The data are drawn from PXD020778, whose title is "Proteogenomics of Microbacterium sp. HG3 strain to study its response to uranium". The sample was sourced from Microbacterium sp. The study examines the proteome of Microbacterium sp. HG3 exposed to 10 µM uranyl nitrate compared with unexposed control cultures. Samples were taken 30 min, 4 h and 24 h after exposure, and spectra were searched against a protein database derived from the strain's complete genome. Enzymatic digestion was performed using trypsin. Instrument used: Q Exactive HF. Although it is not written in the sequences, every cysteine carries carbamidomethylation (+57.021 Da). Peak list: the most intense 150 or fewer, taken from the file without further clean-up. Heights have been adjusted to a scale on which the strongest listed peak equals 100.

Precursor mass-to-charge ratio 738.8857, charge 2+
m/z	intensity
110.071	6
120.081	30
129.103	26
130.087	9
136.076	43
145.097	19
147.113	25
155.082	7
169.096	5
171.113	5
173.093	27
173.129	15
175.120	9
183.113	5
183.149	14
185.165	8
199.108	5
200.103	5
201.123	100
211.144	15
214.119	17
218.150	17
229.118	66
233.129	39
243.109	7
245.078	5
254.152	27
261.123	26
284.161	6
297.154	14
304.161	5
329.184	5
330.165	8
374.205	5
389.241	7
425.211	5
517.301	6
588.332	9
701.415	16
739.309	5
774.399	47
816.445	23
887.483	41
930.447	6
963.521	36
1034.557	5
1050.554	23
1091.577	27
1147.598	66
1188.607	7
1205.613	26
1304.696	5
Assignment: ATVNGAFDLAQLEK 0.99
Chemical formula: C65H105N17O22
Calculated mass: 1475.7620 Da
Precursor error: -3.5 ppm
Share of listed intensity explained: 35%
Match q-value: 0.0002
Measured neutral mass: 1475.757 Da
Peaks accounted for:
- y1, 147.113
- y3, 389.241
- y4, 517.301
- y5, 588.332
- y6, 701.415
- y7, 816.445
- y8, 963.521
- y9, 1034.557
- y10, 1091.577
- y11, 1205.613
- y12, 1304.696
- b2, 173.093
- y1-H2O, 129.103
- y1-NH3, 130.087
- y11-NH3, 1188.607
- b2-H2O, 155.082
- b3-H2O, 254.152
- b5-H2O, 425.211
- a2, 145.097
- internal NGA, 243.109
- imm F, 120.081
Probable co-eluting peptide: DLTPYLGQEIEAK (2+), giving y2 218.150, b2 229.118, b3 330.165, y7 774.399, y8 887.483, y9 1050.554, y10 1147.598